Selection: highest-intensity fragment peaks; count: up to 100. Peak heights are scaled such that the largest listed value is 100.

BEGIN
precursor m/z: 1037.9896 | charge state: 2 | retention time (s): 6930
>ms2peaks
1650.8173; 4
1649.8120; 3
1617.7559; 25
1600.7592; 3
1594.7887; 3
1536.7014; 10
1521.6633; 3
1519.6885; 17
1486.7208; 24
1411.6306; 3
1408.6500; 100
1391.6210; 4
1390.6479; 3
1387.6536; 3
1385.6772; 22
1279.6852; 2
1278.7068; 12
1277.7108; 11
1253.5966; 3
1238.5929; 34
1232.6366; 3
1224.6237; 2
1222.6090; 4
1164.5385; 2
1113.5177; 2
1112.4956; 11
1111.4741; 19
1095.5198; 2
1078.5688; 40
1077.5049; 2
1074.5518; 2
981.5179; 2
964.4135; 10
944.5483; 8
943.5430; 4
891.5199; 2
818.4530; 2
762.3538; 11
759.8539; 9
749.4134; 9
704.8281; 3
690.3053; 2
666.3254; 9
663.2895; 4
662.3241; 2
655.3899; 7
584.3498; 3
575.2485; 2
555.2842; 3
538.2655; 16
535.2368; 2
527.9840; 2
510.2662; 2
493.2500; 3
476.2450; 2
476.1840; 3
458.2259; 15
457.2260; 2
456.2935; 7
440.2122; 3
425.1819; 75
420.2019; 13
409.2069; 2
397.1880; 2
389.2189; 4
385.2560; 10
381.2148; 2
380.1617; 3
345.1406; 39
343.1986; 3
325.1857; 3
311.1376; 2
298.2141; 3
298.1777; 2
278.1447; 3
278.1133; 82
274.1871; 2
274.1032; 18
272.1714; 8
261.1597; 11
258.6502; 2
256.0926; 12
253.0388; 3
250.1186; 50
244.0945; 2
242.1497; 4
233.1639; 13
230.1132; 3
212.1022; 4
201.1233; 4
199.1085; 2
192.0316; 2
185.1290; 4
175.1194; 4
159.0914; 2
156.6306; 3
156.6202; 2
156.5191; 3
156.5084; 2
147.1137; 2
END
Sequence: DSAAIMTFC(cam)PYYAGAAPIR (0.99)
Monoisotopic mass: 2073.9652 Da
Error: -0.3 ppm
Bonds covered: 14 of 18
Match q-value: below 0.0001
Marked peaks: y1 175.1194, SAA-H2O internal 212.1022, SAA internal 230.1132, b3-H2O 256.0926, b3 274.1032, SAAI internal 343.1986, b4 345.1406, MTF internal 380.1617, y3 385.2560, b5-H2O 440.2122, y4 456.2935, b5 458.2259, IMTF internal 493.2500, y6 584.3498, y7 655.3899, y8 818.4530, y9 981.5179, y10 1078.5688, y11 1238.5929, y12 1385.6772, y13 1486.7208, y14 1617.7559

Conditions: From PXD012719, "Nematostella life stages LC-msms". Biological source: Nematostella vectensis. Protease: trypsin. The mass spectrometer used was Q Exactive, with HCD as the fragmentation method.